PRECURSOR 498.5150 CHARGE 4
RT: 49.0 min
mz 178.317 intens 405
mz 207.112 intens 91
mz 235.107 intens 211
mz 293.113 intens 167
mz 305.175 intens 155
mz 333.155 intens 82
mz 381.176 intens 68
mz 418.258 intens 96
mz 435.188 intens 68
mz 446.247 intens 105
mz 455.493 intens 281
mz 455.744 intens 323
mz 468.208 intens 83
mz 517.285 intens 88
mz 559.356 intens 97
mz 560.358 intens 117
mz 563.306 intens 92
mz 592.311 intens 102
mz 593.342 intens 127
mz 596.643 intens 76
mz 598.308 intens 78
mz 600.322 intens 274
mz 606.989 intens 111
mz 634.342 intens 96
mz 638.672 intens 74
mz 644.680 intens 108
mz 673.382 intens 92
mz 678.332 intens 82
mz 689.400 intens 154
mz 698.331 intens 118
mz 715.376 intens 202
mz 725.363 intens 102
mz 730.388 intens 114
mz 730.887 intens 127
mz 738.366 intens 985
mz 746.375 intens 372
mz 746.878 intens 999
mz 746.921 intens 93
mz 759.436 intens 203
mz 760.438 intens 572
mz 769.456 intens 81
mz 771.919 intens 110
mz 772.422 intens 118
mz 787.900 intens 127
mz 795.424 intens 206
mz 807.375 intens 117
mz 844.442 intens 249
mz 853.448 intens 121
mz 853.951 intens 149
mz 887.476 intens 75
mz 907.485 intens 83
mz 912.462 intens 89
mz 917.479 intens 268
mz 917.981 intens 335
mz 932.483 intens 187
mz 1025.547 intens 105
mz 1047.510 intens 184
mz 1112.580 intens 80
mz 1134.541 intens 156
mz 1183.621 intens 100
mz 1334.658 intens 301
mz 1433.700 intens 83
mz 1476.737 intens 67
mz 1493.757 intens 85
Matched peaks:
z4 563.306
z5 +D 678.332
z6 +E 807.375
z12 2+ 730.388
z13 2+ +D 787.900
z14 2+ +L 844.442
c2 +MR 305.175
c3 +L 418.258
c7 887.476
c10 2+ +GIK 593.342
c12 2+ +ED 715.376
c13 2+ +L 771.919
c14 2+ +Y 853.448
c15 2+ +Q 917.479
z12 2+ M+1 730.887
c13 2+ M+1 772.422
c14 2+ M+1 853.951
c15 2+ M+1 917.981
Call: MRLDKPEGIKEDLYQR
Chance of being right: 75%
Other candidates: MRLDKPEGLKEDLYQR (confidence 25%)
The I/L forms fit the peaks equally well.

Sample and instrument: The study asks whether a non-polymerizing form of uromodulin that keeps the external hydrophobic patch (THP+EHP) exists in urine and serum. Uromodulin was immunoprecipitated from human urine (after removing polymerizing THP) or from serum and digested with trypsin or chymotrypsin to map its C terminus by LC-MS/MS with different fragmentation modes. Sample details: organism: Homo sapiens; method: Orbitrap Fusion Lumos, trypsin digest, EThcD. Cleaved with trypsin. Spectra were acquired by EThcD fragmentation.